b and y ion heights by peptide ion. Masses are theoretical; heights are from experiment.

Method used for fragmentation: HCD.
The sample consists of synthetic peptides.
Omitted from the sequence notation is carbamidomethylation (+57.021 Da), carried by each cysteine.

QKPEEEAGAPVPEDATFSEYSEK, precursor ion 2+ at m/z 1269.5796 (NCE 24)
1) m/z:363.187 abundance:14 label:y3
2) m/z:526.251 abundance:14 label:y4
3) m/z:940.437 abundance:71 label:b9
4) m/z:1061.479 abundance:29 label:y9
5) m/z:1136.558 abundance:43 label:b11
6) m/z:1141.503 abundance:86 label:y21^2+
7) m/z:1402.601 abundance:100 label:y12
8) m/z:1598.722 abundance:86 label:y14
9) m/z:1669.759 abundance:14 label:y15

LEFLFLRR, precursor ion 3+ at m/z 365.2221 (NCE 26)
1) m/z:175.119 abundance:14 label:y1
2) m/z:243.134 abundance:7 label:b2
3) m/z:296.190 abundance:4 label:y4^2+
4) m/z:352.732 abundance:12 label:y5^2+
5) m/z:390.202 abundance:1 label:b3
6) m/z:426.266 abundance:100 label:y6^2+
7) m/z:444.304 abundance:3 label:y3
8) m/z:490.787 abundance:93 label:y7^2+
9) m/z:591.373 abundance:7 label:y4
10) m/z:704.457 abundance:2 label:y5

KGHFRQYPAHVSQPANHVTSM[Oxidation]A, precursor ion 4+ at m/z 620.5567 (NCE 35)
1) m/z:186.124 abundance:7 label:b2
2) m/z:237.090 abundance:15 label:y2
3) m/z:324.122 abundance:7 label:y3
4) m/z:377.709 abundance:4 label:b6^2+
5) m/z:408.212 abundance:22 label:b10^3+
6) m/z:441.235 abundance:14 label:b11^3+
7) m/z:459.241 abundance:11 label:b7^2+
8) m/z:470.251 abundance:18 label:b4
9) m/z:472.219 abundance:4 label:y9^2+
10) m/z:507.767 abundance:8 label:b8^2+
11) m/z:512.932 abundance:32 label:b13^3+
12) m/z:543.286 abundance:33 label:b9^2+
13) m/z:545.283 abundance:6 label:b14^3+
14) m/z:606.976 abundance:13 label:b16^3+
15) m/z:611.815 abundance:100 label:b10^2+
16) m/z:652.663 abundance:48 label:b17^3+
17) m/z:661.349 abundance:42 label:b11^2+
18) m/z:685.685 abundance:15 label:b18^3+
19) m/z:704.865 abundance:27 label:b12^2+
20) m/z:719.368 abundance:12 label:b19^3+
21) m/z:748.379 abundance:10 label:b20^3+
22) m/z:768.895 abundance:49 label:b13^2+
23) m/z:852.940 abundance:17 label:b15^2+
24) m/z:909.961 abundance:49 label:b16^2+
25) m/z:917.474 abundance:7 label:b7
26) m/z:943.430 abundance:16 label:y9
27) m/z:978.490 abundance:7 label:b17^2+
28) m/z:1085.564 abundance:15 label:b9